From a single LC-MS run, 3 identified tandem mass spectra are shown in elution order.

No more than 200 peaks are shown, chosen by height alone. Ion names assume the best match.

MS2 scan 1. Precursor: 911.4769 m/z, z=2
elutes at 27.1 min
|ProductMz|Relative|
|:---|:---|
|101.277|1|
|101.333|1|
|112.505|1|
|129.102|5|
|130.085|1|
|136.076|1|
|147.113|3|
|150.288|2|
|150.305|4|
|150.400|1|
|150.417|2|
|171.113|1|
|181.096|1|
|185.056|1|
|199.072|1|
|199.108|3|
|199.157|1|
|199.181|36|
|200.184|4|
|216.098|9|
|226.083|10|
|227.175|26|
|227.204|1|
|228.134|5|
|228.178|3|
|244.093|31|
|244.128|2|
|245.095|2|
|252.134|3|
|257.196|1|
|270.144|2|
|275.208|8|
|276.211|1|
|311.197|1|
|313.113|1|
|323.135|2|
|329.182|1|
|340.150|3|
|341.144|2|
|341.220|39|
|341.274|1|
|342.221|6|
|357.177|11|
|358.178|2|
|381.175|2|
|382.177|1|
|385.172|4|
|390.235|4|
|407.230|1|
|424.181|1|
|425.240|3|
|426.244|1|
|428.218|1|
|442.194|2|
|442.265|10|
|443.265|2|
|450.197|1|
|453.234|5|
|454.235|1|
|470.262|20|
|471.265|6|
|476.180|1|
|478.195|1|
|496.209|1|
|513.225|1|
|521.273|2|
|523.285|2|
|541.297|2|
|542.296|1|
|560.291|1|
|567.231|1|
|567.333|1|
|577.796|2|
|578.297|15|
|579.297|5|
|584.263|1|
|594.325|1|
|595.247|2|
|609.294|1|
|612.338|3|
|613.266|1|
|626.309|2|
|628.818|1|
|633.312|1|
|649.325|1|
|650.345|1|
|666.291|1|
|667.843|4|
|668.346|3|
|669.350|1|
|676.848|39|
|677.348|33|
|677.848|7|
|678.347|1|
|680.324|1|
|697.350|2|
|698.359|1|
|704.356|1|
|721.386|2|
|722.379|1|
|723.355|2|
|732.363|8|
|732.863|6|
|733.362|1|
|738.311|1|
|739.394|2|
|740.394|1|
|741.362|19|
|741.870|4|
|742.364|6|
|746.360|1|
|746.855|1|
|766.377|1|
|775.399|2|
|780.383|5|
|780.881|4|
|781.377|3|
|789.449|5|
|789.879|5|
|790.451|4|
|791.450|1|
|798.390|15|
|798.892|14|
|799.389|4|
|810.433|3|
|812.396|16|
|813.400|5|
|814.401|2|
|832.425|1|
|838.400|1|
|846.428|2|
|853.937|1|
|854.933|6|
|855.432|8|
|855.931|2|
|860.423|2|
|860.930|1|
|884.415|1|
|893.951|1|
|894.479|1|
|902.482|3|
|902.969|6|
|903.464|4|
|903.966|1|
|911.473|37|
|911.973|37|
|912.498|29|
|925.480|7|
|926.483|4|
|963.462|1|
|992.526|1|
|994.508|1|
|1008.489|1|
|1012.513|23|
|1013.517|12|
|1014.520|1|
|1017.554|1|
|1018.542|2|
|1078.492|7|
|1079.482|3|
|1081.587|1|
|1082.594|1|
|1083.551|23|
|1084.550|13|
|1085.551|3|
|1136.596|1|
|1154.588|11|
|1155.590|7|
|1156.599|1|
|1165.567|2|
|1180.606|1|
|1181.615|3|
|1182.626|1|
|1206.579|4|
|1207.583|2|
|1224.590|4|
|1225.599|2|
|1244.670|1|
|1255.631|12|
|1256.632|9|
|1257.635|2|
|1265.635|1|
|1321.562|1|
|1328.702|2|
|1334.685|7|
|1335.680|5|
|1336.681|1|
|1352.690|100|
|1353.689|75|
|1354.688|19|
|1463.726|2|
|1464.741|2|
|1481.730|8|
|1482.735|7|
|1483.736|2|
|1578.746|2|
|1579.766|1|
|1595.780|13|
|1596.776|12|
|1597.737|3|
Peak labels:
mz,ion
147.11,y1+ +K
275.21,y2+ +K
390.24,y3+ +D
521.27,y4+ +M
578.30,y5+ +G
741.36,y6+ +Y
812.40,y7+ +A
925.48,y8+ +L
1012.51,y9+ +S
1083.55,y10+ +A
1154.59,y11+ +A
577.80,y11++
1255.63,y12+ +T
1352.69,y13+ +P
676.85,y13++
1481.73,y14+ +E
1595.78,y15+ +N
798.39,y15++
854.93,y16++ +I
227.18,b2+ +II
341.22,b3+ +N
470.26,b4+ +E
739.39,b7+ +PTA
810.43,b8+ +A
1081.59,b11+ +SLA
129.10,y1-H2O+
130.09,y1-NH3+
257.20,y2-H2O+
560.29,y5-H2O+
723.36,y6-H2O+
994.51,y9-H2O+
1334.69,y13-H2O+
667.84,y13-H2O++
1463.73,y14-H2O+
732.36,y14-H2O++
1578.75,y15-NH3+
789.88,y15-NH3++
453.23,b4-NH3+
650.35,b6-H2O+
721.39,b7-H2O+
722.38,b7-NH3+
199.18,a2+
442.27,a4+
902.97,prec-NH3++
911.47,prec++
171.11,int(PT-CO)
181.10,int(PT-H2O)
199.11,int(PT)
216.10,int(NE-CO)
226.08,int(NE-H2O)
228.13,int(IN)
244.09,int(NE)
244.13,int(DK)
252.13,int(PTA-H2O)
270.14,int(PTA)
323.14,int(NEP-H2O)
341.14,int(NEP)
357.18,int(INE)
442.19,int(NEPT)
541.30,int(PTAASL)
136.08,Imm-Y
200.18,a2+ M+1
228.18,b2+ M+1
245.10,int(NE) M+1
276.21,y2+ M+1
342.22,b3+ M+1
358.18,int(INE) M+1
443.27,a4+ M+1
454.24,b4-NH3+ M+1
471.27,b4+ M+1
542.30,int(PTAASL) M+1
579.30,y5+ M+1
668.35,y13-H2O++ M+1
677.35,y13++ M+1
677.85,y13++ M+2
678.35,y13++ M+3
732.86,y14-H2O++ M+1
733.36,y14-H2O++ M+2
740.39,b7+ M+1
742.36,y6+ M+1
798.89,y15++ M+1
799.39,y15++ M+2
813.40,y7+ M+1
814.40,y7+ M+2
855.43,y16++ M+1
855.93,y16++ M+2
903.46,prec-NH3++ M+1
903.97,prec-NH3++ M+2
911.97,prec++ M+1
926.48,y8+ M+1
1013.52,y9+ M+1
1014.52,y9+ M+2
1082.59,b11+ M+1
1084.55,y10+ M+1
1085.55,y10+ M+2
1155.59,y11+ M+1
1156.60,y11+ M+2
1256.63,y12+ M+1
1257.64,y12+ M+2
1335.68,y13-H2O+ M+1
1336.68,y13-H2O+ M+2
1353.69,y13+ M+1
1354.69,y13+ M+2
1464.74,y14-H2O+ M+1
1482.74,y14+ M+1
1483.74,y14+ M+2
1596.78,y15+ M+1
Putative peptide: IINEPTAASLAYGMDKK
Estimated confidence: high
Close rivals: -
Formula: C80H132N20O26S; From protein: Chaperone protein DnaK (dnaK, F0RAD4); Measured neutral mass: 1820.939 Da

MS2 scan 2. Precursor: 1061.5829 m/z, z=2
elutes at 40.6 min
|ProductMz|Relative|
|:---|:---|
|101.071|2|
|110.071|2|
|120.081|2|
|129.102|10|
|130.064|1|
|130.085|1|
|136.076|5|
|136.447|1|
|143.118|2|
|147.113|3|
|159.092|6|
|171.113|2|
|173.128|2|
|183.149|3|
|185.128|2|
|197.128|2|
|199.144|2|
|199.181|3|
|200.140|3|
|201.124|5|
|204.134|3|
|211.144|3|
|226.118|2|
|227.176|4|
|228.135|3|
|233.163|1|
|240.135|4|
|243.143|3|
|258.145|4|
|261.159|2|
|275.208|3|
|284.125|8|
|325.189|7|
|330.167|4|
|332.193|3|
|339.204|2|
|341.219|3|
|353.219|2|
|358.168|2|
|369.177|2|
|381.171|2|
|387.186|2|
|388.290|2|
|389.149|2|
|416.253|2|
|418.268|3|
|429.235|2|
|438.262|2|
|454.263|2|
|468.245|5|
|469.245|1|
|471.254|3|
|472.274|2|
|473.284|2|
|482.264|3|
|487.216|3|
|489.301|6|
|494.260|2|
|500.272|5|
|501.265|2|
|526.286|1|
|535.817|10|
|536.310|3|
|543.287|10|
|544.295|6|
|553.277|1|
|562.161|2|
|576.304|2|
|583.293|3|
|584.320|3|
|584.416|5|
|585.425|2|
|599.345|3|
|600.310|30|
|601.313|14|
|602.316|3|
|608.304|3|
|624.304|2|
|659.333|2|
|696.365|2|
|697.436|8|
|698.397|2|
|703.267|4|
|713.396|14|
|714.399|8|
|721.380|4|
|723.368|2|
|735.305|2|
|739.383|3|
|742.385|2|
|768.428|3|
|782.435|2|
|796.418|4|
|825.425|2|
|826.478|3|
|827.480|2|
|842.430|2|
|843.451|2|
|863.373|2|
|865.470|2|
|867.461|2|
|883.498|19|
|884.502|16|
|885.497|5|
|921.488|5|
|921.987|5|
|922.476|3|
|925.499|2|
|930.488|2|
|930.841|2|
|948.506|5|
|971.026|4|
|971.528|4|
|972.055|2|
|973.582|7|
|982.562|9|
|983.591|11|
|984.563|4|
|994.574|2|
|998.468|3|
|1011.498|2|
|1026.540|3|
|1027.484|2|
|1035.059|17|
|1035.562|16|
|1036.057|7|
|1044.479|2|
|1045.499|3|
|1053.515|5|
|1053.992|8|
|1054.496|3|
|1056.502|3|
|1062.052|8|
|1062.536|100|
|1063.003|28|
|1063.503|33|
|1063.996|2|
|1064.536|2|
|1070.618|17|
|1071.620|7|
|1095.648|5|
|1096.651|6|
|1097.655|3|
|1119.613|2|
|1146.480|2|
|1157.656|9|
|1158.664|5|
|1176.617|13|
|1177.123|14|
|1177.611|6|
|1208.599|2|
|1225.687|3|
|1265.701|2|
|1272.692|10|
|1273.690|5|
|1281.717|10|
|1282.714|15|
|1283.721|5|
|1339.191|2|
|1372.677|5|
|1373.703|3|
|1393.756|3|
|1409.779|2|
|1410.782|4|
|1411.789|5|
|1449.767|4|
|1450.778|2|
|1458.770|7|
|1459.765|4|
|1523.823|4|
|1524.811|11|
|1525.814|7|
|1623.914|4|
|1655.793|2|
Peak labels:
mz,ion
147.11,y1+ +K
204.13,y2+ +G
332.19,y4+ +GA
543.29,y6+ +PN
600.31,y7+ +G
826.48,y9+ +LL
883.50,y10+ +G
982.56,y11+ +V
1095.65,y12+ +I
1281.72,y14+ +GE
1523.82,y16+ +NQ
171.11,b2+ +GI
258.15,b3+ +S
500.27,b5+ +LE
599.35,b6+ +V
1409.78,b14+
129.10,y1-H2O+
130.09,y1-NH3+
867.46,y18-H2O++
240.14,b3-H2O+
353.22,b4-H2O+
482.26,b5-H2O+
696.37,b7-NH3+
143.12,a2+
472.27,a5+
330.17,int(SLE)
341.22,int(GLLG)
429.24,int(SLEV)
101.07,Imm-Q
544.30,y6+ M+1
601.31,y7+ M+1
602.32,y7+ M+2
827.48,y9+ M+1
884.50,y10+ M+1
1096.65,y12+ M+1
1097.66,y12+ M+2
1282.71,y14+ M+1
1283.72,y14+ M+2
Putative peptide: GISLEVNQGEIVGLLGPNGAGK
Estimated confidence: high
Close rivals: -
Formula: C92H156N26O31; From protein: Fe(3+)-transporting ATPase (Celly_0034, F0RFC7); Measured neutral mass: 2121.151 Da

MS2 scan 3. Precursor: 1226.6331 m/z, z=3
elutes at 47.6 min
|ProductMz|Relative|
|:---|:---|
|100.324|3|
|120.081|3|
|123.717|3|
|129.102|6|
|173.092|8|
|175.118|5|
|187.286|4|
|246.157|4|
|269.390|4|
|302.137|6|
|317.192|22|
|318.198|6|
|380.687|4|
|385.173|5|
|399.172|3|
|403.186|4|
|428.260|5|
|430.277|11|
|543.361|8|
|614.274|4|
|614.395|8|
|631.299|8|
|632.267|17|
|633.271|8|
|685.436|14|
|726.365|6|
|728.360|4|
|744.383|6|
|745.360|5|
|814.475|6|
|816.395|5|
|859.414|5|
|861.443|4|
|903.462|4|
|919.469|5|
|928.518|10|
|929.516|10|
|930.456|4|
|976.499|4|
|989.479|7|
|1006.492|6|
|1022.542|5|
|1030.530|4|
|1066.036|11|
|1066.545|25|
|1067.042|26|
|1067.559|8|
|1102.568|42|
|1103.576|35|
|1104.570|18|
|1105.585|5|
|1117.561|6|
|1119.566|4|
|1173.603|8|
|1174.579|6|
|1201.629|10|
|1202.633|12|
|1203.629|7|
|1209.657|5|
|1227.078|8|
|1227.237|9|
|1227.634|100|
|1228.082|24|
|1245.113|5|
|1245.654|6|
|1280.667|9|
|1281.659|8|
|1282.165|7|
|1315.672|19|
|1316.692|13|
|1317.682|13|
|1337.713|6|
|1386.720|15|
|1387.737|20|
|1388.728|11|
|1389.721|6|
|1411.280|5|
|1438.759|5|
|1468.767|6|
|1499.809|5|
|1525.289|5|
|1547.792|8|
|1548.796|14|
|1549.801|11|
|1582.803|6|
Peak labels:
mz,ion
175.12,y1+ +R
246.16,y2+ +A
317.19,y3+ +A
430.28,y4+ +I
543.36,y5+ +L
614.40,y6+ +A
685.44,y7+ +A
814.48,y8+ +E
928.52,y9+ +N
1102.57,y10+ +C[+71.0371]
1201.63,y11+ +V
1315.67,y12+ +N
1386.72,y13+ +A
1499.81,y14+ +I
1066.04,y21++
173.09,b2+ +TA
302.14,b3+ +E
403.19,b4+ +T
631.30,b6+ +LD
744.38,b7+ +L
859.41,b8+ +D
1006.49,b9+ +F
1119.57,b10+ +L
1547.79,b14+
385.17,b4-H2O+
726.37,b7-H2O+
120.08,Imm-F
318.20,y3+ M+1
929.52,y9+ M+1
1066.55,y21++ M+1
1067.04,y21++ M+2
1103.58,y10+ M+1
1104.57,y10+ M+2
1202.63,y11+ M+1
1203.63,y11+ M+2
1548.80,b14+ M+1
1549.80,b14+ M+2
Putative peptide: TAETLDLDFLAKQTPGFSGADIANVC[+71.0371]NEAALIAAR
Estimated confidence: fairly high
Close rivals: -
From protein: ATP-dependent zinc metalloprotease FtsH (ftsH, F0RAL5); Measured neutral mass: 3676.877 Da

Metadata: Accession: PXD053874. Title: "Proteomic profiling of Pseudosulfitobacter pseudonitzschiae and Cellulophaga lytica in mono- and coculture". Species listed for the study: Cellulophaga lytica and Pseudosulfitobacter pseudonitzschiae. Conditions of this sample: material: cells from agar colonies; medium: RMAR agar (1.2% agar). The proteins were cleaved with trypsin. Spectra from Orbitrap Exploris 480, fragmentation method HCD.